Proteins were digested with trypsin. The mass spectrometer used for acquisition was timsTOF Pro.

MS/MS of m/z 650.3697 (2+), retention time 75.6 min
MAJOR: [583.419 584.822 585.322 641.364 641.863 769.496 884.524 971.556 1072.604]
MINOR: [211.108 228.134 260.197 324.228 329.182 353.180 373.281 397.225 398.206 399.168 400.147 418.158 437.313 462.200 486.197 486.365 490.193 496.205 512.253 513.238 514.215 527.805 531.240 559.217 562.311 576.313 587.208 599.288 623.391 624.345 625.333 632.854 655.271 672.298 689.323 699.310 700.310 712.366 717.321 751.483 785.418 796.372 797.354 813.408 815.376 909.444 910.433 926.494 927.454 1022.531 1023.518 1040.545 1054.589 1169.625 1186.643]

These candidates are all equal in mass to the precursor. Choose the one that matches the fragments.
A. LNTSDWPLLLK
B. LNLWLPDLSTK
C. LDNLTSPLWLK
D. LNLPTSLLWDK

Answer A: LNTSDWPLLLK. Matched b and y ions per candidate: 15 for A, 3 for B, 3 for C and 3 for D.

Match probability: 0.99
Peak identities: b2-NH3 = 211.108 | b2 = 228.134 | y2 = 260.197 | internal PLL = 324.228 | b3 = 329.182 | y3 = 373.281 | internal WPL = 397.225 | b4-H2O = 398.206 | internal DWP = 399.168 | internal NTSD = 418.158 | internal PLLL = 437.313 | internal SDWP = 486.197 | y4 = 486.365 | internal TSDW = 490.193 | internal DWPL = 512.253 | b5-NH3 = 514.215 | y9-H2O(2+) = 527.805 | b5 = 531.240 | y5 = 583.419 | y10-H2O(2+) = 584.822 | y10-H2O(2+)+i = 585.322 | prec-H2O(2+) = 641.364 | prec-H2O(2+)+i = 641.863 | a6 = 689.323 | b6-H2O = 699.310 | b6 = 717.321 | y6 = 769.496 | y7 = 884.524 | b8-H2O = 909.444 | b8-NH3 = 910.433 | b8 = 927.454 | y8 = 971.556 | b9-H2O = 1022.531 | b9-NH3 = 1023.518 | b9 = 1040.545 | y9-H2O = 1054.589 | y9 = 1072.604 | y10-NH3 = 1169.625 | y10 = 1186.643